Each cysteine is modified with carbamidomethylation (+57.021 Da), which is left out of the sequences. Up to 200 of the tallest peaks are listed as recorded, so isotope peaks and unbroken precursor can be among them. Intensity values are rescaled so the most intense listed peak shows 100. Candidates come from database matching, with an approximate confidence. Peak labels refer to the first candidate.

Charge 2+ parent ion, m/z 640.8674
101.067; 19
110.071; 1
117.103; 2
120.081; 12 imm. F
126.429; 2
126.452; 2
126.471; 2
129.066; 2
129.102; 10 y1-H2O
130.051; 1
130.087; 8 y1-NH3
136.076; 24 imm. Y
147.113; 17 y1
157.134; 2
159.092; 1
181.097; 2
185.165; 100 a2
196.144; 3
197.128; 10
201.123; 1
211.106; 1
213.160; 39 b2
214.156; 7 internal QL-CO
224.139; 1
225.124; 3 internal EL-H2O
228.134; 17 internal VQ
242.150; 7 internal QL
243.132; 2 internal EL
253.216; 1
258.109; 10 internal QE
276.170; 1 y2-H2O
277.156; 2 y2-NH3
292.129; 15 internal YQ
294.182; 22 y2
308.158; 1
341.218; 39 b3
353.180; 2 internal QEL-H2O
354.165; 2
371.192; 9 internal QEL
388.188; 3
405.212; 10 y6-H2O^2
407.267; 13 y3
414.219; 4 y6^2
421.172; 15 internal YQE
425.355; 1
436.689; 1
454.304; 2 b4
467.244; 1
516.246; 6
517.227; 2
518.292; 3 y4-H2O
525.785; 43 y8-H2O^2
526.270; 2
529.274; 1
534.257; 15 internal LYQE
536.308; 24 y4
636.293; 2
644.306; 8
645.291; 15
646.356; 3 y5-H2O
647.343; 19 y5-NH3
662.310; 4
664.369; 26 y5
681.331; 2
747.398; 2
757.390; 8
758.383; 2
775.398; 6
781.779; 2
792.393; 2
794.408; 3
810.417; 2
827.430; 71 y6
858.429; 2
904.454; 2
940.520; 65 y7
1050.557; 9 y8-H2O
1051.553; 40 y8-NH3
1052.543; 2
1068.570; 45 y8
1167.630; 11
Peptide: IVQLYQELFK, 0.99
Molecular formula: C62H97N13O16; Precursor mass error: +2.0 ppm; Intensity explained: 84%; Backbone bonds with an ion: 8 of 9; Source protein: Armadillo-like helical domain-containing protein (SMACR_08114, A0A8S8ZCU3); Species: Sordaria macrospora; Neutral mass: 1279.720 Da; Order taken from the database: I1-V2

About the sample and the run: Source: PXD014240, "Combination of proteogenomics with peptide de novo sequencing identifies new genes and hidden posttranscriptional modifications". The analysed material came from Sordaria macrospora. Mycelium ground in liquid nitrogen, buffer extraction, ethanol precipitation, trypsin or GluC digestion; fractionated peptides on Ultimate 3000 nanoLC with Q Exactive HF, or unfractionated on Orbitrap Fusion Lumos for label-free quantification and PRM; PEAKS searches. The sample: strain: R19027 (wild type); genotype: wild type; genome: PRJNA391581; material: mycelium; time: 7 days; medium: BMM liquid medium; method: trypsin digestion, pH 8. The digest was prepared with trypsin.